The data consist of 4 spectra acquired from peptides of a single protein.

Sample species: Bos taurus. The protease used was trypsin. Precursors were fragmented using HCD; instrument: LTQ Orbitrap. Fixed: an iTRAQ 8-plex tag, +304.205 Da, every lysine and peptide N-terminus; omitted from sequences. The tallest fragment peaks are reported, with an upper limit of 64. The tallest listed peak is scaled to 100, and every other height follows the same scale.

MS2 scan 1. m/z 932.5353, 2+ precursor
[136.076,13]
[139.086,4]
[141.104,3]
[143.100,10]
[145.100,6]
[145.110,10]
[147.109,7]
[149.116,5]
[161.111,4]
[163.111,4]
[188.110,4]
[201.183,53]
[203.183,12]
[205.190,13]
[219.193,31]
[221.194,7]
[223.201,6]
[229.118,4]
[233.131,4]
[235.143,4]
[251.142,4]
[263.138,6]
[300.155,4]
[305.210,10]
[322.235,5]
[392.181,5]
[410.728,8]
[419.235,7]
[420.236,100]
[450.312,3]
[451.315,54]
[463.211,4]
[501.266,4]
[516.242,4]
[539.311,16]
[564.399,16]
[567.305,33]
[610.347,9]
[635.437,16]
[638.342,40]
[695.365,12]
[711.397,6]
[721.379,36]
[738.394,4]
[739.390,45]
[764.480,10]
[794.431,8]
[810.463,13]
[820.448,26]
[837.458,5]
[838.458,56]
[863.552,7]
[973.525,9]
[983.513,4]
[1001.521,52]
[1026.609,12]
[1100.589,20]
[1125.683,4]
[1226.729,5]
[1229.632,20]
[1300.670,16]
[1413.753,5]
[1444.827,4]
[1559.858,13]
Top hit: DFATVYVEAIK
Confidence in the match: 99%
Peak annotations:
420.24  b1
838.46  b5
451.32  y1
1001.52  b6
739.39  b4
638.34  b3
721.38  b4-H2O
567.31  b2
820.45  b5-H2O
1100.59  b7
1229.63  b8
539.31  a2
635.44  y3
564.40  y2
1300.67  b9
136.08  imm. Y
810.46  a5
1026.61  y6
305.21  intact tag
764.48  y4
973.53  a6
610.35  a3
863.55  y5
263.14  int. VY
711.40  a4
1226.73  y8
392.18  int. YVE
1413.75  b10
235.14  int. VY-CO
1125.68  y7
229.12  int. VE
983.51  b6-H2O
1444.83  y10
300.16  int. VEA

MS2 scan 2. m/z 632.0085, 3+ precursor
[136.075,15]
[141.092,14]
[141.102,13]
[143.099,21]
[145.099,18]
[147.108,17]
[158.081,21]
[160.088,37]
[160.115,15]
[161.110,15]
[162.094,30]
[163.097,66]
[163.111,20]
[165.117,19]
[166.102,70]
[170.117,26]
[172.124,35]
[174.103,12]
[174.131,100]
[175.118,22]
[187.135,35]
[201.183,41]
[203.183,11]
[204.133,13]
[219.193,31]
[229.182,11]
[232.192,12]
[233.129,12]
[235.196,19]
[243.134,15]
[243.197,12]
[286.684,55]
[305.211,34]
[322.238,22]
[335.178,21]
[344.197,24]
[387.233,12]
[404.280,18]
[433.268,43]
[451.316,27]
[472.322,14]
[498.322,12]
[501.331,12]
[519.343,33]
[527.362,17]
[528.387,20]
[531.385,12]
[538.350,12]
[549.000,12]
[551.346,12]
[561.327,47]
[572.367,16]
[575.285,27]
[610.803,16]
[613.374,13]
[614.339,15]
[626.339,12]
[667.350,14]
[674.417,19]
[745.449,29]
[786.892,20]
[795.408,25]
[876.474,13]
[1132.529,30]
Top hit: QQLAPYSDDLRQR
Confidence in the match: 99%
Peak annotations:
286.68  y4 2+
561.33  b2
433.27  b1
305.21  intact tag
1132.53  y9-NH3
745.45  b4
575.29  y9 2+
344.20  y5 2+
175.12  y1
674.42  b3
572.37  y4
610.80  y10 2+
136.08  imm. Y
667.35  y11 2+
626.34  precursor-NH3 3+

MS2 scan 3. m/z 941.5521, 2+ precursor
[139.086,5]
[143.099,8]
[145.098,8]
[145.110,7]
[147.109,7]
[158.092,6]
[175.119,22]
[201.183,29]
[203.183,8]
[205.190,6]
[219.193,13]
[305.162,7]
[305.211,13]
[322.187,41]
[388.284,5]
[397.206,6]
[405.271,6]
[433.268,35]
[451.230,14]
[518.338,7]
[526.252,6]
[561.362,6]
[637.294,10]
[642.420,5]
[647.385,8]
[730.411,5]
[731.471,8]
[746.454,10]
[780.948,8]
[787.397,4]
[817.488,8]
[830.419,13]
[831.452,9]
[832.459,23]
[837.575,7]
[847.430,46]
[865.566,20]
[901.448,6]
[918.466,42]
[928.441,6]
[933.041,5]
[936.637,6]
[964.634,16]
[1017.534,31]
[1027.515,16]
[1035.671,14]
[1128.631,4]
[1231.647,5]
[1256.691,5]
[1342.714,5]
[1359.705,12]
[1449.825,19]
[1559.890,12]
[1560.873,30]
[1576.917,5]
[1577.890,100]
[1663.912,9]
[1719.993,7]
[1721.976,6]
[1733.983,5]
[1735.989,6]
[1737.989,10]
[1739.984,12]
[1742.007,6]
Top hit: QKVAPLGEEFR
Confidence in the match: 99%
Peak annotations:
847.43  y7
918.47  y8
322.19  y2
433.27  b1
1017.53  y9
175.12  y1
865.57  b2
1449.83  y10
964.63  b3
1035.67  b4
451.23  y3
305.21  intact tag
637.29  y5
305.16  y2-NH3
837.58  a2
405.27  a1
397.21  int. PLGE
936.64  a3
901.45  y8-NH3
158.09  y1-NH3
526.25  int. PLGEE
933.04  precursor-NH3 2+

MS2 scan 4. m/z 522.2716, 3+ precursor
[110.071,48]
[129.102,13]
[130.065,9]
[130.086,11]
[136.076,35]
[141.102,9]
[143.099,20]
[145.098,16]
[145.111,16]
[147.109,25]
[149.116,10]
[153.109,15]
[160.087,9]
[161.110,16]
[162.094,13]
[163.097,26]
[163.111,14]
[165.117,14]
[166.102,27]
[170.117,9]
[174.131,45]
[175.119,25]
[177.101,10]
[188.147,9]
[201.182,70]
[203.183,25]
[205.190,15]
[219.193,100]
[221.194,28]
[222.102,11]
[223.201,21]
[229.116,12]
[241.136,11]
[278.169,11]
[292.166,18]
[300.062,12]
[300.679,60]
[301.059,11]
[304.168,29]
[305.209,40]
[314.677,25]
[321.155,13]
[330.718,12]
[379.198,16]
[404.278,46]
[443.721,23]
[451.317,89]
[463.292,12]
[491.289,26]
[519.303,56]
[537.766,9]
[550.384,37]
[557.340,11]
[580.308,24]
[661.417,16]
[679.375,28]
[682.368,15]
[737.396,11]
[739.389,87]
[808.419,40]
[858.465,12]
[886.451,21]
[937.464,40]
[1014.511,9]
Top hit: WHEEVEIYR
Confidence in the match: 99%
Peak annotations:
739.39  b3-H2O
110.07  imm. H
808.42  y6
937.46  y7
136.08  imm. Y
679.38  y5
491.29  b1
314.68  b2 2+
175.12  y1
580.31  y4
443.72  b4 2+
886.45  b4
379.20  b3 2+
321.16  y2-NH3
463.29  a1
537.77  y8 2+

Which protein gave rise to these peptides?
Apolipoprotein A-I (APOA1, P15497).

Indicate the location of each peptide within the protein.
DFATVYVEAIK (36-46), WHEEVEIYR (131-139), QKVAPLGEEFR (140-150), QQLAPYSDDLRQR (184-196).

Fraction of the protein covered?
Of the 265 residues in the protein, the peptides cover 44, or 17%.